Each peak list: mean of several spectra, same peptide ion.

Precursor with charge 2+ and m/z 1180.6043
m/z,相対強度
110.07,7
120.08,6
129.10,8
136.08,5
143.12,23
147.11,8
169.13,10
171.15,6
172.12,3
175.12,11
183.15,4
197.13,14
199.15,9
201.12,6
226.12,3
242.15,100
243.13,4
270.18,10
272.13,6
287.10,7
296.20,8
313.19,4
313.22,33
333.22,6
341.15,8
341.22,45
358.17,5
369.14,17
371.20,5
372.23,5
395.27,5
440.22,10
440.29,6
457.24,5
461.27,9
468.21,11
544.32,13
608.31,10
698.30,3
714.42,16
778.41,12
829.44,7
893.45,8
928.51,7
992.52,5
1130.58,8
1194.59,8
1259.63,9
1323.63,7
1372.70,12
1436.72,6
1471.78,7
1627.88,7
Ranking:
* VAAVVNN(+0.98)GVVLESDVDGLM(+15.99)QSVK [highly likely]
* VAAVVN(+0.98)NGVVLESDVDGLM(+15.99)QSVK [less likely]
Formula: C100H170N26O37S | Calculated mass: 2359.1941 Da | Bond coverage: 13 of 22 | Source protein: Chaperone SurA (surA, P0ABZ6) | Position in protein: 28-50 | Species: Escherichia coli
Fragment matches for the first candidate: 129.10 [y1-H2O], 143.12 [a2], 147.11 [y1], 171.15 [VV-CO internal], 199.15 [VV internal], 242.15 [b3], 243.13 [LE internal], 270.18 [AVV internal], 272.13 [N(+0.98)GV internal], 287.10 [NN(+0.98)G internal], 313.19 [VVN internal], 313.22 [a4], 333.22 [y3], 341.22 [b4], 371.20 [N(+0.98)GVV internal], 440.29 [b5], 461.27 [y4], 544.32 [y5-CH4SO], 608.31 [y5], 714.42 [y7-CH4SO], 778.41 [y7], 829.44 [y8-CH4SO], 893.45 [y8], 928.51 [y9-CH4SO], 992.52 [y9], 1130.58 [y11-CH4SO], 1194.59 [y11], 1259.63 [y12-CH4SO], 1323.63 [y12], 1372.70 [y13-CH4SO], 1436.72 [y13], 1471.78 [y14-CH4SO]

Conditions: The sample was sourced from Escherichia coli. The experiment used HCD for fragmentation.